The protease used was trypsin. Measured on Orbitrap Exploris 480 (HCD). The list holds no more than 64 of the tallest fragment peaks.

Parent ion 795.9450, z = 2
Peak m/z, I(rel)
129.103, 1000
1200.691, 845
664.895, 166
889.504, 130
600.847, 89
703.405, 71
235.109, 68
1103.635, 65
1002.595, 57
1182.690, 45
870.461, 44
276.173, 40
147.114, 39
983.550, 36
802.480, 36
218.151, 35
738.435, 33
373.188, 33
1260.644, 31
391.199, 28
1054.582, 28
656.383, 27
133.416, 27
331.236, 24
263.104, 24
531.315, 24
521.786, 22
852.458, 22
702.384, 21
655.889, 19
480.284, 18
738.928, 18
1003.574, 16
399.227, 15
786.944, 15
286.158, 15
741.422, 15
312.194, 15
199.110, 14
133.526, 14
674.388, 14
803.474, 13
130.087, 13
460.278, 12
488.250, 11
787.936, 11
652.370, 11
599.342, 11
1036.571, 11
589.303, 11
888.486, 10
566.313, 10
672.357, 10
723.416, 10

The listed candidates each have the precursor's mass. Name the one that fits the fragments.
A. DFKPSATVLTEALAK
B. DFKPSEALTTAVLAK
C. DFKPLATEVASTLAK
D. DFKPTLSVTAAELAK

The peptide is DFKPTLSVTAAELAK (D).

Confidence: near certain, 99%
Annotation:
* 147.114 = y(1)
* 218.151 = y(2)
* 331.236 = y(3)
* 460.278 = y(4)
* 531.315 = y(5)
* 703.405 = y(7)
* 802.480 = y(8)
* 889.504 = y(9)
* 1002.595 = y(10)
* 1103.635 = y(11)
* 1200.691 = y(12)
* 600.847 = y(12)²⁺
* 664.895 = y(13)²⁺
* 738.435 = y(14)²⁺
* 263.104 = b(2)
* 391.199 = b(3)
* 488.250 = b(4)
* 589.303 = b(5)
* 702.384 = b(6)
* 888.486 = b(8)
* 566.313 = b(11)²⁺
* 1260.644 = b(12)
* 129.103 = y(1)-H2O
* 130.087 = y(1)-NH3
* 1182.690 = y(12)-H2O
* 655.889 = y(13)-H2O²⁺
* 656.383 = y(13)-NH3²⁺
* 373.188 = b(3)-H2O
* 521.786 = b(10)-H2O²⁺
* 235.109 = a(2)
* 674.388 = a(6)
* 786.944 = precursor-H2O²⁺
* 199.110 = int(PT)
* 276.173 = int(FK)
* 312.194 = int(PTL)
* 399.227 = int(PTLS)
* 599.342 = int(PTLSVT)